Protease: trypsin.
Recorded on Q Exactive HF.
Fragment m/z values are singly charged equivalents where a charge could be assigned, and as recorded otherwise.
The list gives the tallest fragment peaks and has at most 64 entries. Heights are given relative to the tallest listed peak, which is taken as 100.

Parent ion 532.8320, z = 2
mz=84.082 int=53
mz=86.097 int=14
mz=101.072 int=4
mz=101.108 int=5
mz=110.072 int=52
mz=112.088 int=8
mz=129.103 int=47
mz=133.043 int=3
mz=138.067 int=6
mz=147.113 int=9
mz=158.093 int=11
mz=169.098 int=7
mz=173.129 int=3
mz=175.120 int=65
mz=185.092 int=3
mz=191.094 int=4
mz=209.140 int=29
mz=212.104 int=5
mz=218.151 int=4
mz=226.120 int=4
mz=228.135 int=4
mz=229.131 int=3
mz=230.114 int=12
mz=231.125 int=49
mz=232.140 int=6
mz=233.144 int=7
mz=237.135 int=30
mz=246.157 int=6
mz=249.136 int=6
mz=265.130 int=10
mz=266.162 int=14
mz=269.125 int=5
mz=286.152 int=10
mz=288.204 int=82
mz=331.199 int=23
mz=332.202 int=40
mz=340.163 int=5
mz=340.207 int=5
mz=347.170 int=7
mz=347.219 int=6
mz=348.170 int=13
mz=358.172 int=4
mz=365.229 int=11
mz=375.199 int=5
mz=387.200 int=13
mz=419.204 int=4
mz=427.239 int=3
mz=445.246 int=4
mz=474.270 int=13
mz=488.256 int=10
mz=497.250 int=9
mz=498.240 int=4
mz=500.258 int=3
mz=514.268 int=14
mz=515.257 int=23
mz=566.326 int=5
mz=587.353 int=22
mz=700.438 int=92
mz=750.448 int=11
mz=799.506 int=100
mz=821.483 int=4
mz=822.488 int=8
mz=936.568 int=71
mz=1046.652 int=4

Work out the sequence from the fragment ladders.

The 2+ precursor at m/z 532.8320 corresponds to a neutral mass of 1063.649 Da.

Starting from water plus a proton (19.018), the y series reads from the C-terminus:
y1 175.120: +156.102 = R
y3 375.199: +200.079 = a gap that may be A + E (this step gives no order)
y4 474.270: +99.071 = V
y5 587.353: +113.083 = L/I
y6 700.438: +113.085 = L/I
y7 799.506: +99.068 = V
y8 936.568: +137.062 = H
From the final y ion to the whole peptide (MH+): 128.09 = K

b ladder from the N-terminus, baseline proton = 1.007:
b2 266.162: +265.155 = a gap that may be H + K (this step gives no order)
b3 365.229: +99.067 = V

Reading, N- to C-terminus: KHVLLV<gap 200.079>R (unresolved stretches are given as masses). Read L as L or I.

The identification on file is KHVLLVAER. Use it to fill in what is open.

200.079 Da is AE, whose residues add up to 200.080.
Peptide mass: 1063.650 Da (calculated).

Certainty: confident
Annotation: 84.082: imm K-17 | 86.097: imm L/I | 101.108: a1 | 110.072: imm H | 112.088: imm R-17 | 158.093: y1-17 | 175.120: y1 | 209.140: internal HV-28 | 237.135: internal HV | 249.136: b2-17 | 266.162: b2 | 286.152: y2-18 | 347.219: b3-18 | 358.172: y3-17 | 365.229: b3 | 375.199: y3 | 474.270: y4 | 587.353: y5 | 700.438: y6 | 799.506: y7 | 936.568: y8